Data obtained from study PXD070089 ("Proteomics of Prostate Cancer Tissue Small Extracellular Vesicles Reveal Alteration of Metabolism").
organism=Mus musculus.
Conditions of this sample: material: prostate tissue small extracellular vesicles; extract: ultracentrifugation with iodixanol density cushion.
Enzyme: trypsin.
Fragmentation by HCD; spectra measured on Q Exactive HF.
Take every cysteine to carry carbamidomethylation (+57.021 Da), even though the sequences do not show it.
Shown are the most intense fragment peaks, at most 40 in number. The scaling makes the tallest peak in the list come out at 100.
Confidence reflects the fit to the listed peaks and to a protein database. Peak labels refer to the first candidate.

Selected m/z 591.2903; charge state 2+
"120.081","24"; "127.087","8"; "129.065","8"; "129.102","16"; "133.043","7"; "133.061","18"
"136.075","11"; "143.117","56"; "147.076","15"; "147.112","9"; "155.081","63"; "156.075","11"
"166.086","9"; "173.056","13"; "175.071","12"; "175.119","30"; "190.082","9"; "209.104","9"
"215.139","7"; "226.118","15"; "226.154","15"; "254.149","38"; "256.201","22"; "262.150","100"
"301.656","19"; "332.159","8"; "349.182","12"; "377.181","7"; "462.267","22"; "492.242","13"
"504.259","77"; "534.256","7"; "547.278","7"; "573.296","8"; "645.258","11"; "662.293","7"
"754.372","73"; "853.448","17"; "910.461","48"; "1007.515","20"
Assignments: y1 +R (175.119); y2 +S (262.150); y3 +S (349.182); y4 +L (462.267); y6 +YE (754.372); y7 +V (853.448); y8 +G (910.461); y9 +P (1007.515); y9 2+ (504.259); b2 +SS (175.071); y3-NH3 (332.159); y5-H2O (573.296); a2 (147.076); internal-PG-CO (127.087); internal-PG (155.081); internal-PGV (254.149); immonium Y (136.075)
Rank 1: SSPGVYELSSR - 90%
Modified residues: none
Backbone bonds with an ion: 8 of 10
Residues whose order the peaks leave open: Y6-E7